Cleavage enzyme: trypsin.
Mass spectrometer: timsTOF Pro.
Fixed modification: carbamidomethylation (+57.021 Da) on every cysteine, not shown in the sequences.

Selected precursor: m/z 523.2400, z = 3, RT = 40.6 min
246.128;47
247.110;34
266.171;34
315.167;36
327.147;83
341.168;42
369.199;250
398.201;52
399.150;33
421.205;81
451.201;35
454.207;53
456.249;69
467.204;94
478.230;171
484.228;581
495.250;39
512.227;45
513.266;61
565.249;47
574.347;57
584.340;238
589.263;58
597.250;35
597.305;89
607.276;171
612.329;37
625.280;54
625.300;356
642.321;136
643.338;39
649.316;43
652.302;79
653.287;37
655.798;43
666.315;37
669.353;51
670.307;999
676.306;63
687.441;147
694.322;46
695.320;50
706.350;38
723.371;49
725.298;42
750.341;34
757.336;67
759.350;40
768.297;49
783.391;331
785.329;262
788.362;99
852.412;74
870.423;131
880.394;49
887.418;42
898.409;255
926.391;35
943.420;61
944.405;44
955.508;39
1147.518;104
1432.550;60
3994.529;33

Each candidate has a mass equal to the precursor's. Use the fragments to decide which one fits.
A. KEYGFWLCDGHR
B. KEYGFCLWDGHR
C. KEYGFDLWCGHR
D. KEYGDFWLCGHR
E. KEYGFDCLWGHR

Answer: B

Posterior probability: 0.99
Assignments: 369.199 y3+; 484.228 y4+; 670.307 y5+; 783.391 y6+; 943.420 y7+; 1147.518 y9+; 655.798 y10++; 421.205 b3+; 478.230 b4+; 625.300 b5+; 785.329 b6+; 898.409 b7+; 467.204 y4-NH3+; 652.302 y5-H2O+; 653.287 y5-NH3+; 327.147 y5-NH3++; 926.391 y7-NH3+; 565.249 y9-H2O++; 768.297 b6-NH3+; 880.394 b7-H2O+; 597.305 a5+; 757.336 a6+; 870.423 a7+